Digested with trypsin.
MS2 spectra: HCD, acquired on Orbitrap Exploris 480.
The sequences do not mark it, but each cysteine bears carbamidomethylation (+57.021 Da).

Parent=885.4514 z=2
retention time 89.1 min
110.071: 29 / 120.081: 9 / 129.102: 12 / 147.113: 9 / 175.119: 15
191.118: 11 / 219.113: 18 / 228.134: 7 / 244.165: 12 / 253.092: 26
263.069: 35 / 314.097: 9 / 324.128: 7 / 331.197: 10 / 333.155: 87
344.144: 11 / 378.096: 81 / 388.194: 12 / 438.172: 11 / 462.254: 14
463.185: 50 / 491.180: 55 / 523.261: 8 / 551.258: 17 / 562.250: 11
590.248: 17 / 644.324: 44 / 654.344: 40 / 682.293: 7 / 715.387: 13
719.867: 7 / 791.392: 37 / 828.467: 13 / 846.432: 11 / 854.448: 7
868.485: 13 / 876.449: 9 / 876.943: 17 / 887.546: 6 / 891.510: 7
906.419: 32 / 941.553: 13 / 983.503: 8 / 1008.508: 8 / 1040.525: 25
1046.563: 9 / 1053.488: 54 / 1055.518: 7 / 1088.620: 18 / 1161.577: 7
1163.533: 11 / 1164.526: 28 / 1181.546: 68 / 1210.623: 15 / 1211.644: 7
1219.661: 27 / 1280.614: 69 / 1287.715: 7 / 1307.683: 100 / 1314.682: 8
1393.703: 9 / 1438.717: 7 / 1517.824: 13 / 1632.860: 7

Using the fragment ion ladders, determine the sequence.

Precursor at m/z 885.4514 and 2+, hence neutral mass 1768.888 Da.

y ladder from the C-terminus, baseline water + proton = 19.018:
y1 175.119: +156.101 = R
y? 715.387: +540.268 = an unassigned stretch
y? 828.467: +113.080 = L/I
y? 941.553: +113.086 = L/I
y? 1088.620: +147.067 = F
y? 1219.661: +131.041 = M
y? 1517.824: +298.163 = an unassigned stretch
y? 1632.860: +115.036 = D
Last y ion to whole peptide (MH+): 137.04 = H

b series, read from the N-terminus, starting from a proton (1.007):
b2 253.092: +252.085 = possibly D + H (order not shown)
b3 324.128: +71.036 = A
b4 438.172: +114.044 = N
b5 551.258: +113.086 = L/I
b6 682.293: +131.035 = M

That gives HDANLMFLL[540.268 Da]R; these steps do not settle the rest. Leu and Ile weigh the same, so both are written L.

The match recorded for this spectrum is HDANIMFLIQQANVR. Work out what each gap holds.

QQANV accounts for the 540.268 gap (calc. 540.266).
Calculated mass 1768.904 Da; observed 1768.888 Da.

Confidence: 0.90
Assigned peaks:
- y1, 175.119
- y6, 715.387
- y7, 828.467
- y8, 941.553
- y9, 1088.620
- y10, 1219.661
- y13, 1517.824
- y14, 1632.860
- b2, 253.092
- b3, 324.128
- b4, 438.172
- b5, 551.258
- b6, 682.293
- a5, 523.261
- p-H2O^2, 876.449
- p-NH3^2, 876.943
- imm. H, 110.071
- imm. F, 120.081
Likely interfering peptide: M(ox)DDIVQFDFPTDSPK/2 at m/z 885.90, with y1 147.113, y2 244.165, b2 263.069, y3 331.197, b3 378.096, b4 491.180, b5 590.248, y6 644.324, y7 791.392, y8 906.419, y9 1053.488, y10 1181.546, y11 1280.614, y12 1393.703